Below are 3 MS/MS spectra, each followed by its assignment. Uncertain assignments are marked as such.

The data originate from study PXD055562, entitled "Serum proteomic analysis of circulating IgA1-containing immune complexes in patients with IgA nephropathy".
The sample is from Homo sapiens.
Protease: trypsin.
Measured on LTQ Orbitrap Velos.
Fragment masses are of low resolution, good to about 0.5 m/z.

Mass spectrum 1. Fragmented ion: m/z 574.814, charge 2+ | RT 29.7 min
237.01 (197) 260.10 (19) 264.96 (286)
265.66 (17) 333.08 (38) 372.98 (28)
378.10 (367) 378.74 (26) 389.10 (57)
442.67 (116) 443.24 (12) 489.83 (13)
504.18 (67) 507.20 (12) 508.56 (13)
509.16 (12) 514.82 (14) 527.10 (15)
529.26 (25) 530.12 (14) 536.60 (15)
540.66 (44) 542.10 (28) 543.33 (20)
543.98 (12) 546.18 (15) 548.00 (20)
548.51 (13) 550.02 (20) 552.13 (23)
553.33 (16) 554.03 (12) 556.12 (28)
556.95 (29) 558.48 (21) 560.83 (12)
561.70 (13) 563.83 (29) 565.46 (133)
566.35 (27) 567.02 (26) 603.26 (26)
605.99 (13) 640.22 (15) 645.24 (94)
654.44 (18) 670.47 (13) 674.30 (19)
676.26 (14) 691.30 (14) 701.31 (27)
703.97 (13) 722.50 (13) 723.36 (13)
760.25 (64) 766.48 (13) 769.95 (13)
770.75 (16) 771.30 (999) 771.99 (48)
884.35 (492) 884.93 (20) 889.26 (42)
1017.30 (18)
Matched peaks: y3 = 389.10; y7 = 771.30; b3 = 378.10; b7 = 760.25; b8 = 889.26; y5-NH3 = 542.10; p-H2O++ = 565.46
Best hit: DFDVLVAELK
Posterior probability: 60%

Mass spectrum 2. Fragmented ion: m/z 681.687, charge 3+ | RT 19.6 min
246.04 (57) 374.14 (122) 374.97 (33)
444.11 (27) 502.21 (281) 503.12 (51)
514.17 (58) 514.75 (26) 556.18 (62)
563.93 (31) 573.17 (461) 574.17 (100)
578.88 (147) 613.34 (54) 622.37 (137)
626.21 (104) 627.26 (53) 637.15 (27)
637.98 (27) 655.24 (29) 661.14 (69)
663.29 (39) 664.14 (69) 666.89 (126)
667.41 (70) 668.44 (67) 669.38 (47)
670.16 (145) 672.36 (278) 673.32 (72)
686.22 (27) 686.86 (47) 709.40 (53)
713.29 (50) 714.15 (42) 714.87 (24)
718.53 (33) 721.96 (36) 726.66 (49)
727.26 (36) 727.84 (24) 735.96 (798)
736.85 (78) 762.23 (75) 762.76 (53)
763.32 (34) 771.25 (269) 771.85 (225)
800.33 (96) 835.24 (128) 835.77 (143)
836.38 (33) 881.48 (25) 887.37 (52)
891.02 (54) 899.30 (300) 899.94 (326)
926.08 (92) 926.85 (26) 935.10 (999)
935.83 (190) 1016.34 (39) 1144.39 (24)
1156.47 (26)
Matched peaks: y4 = 502.21; y5 = 573.17; y7 = 800.33; y8 = 899.30; b10 = 1144.39; b11++ = 622.37; b13++ = 735.96; y5-NH3 = 556.18; y8-H2O = 881.48; y15-H2O++ = 835.24; a6 = 670.16; b14++ or y14-H2O++ = 771.25; y4 M+1 = 503.12; y5 M+1 = 574.17
Best hit: VQQKDVSDEDVARAINQK
Posterior probability: 90%
Protein match: Vacuolar protein sorting-associated protein 16 homolog (VPS16, Q9H269); Protein positions: 493-510; Organism: Homo sapiens; Order not shown by the fragments: V1-D10, A12-R13, I15-K18

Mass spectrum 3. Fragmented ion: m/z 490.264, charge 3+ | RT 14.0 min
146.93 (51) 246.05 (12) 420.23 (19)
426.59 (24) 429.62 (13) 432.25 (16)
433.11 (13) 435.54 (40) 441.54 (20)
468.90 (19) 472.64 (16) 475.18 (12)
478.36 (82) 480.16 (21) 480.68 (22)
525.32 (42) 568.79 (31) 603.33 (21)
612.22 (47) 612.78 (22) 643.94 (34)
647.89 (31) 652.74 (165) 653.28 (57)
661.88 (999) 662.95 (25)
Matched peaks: y1 = 146.93; b10++ = 568.79; b11++ = 612.22; b12++ = 661.88; b11-H2O++ = 603.33; b12-H2O++ = 652.74
Best hit: GLRLETHEEASVK
Posterior probability: 90%
Protein match: Hexokinase-4 (GCK, P35557); Protein positions: 44-56; Organism: Homo sapiens; Order not shown by the fragments: G1-A10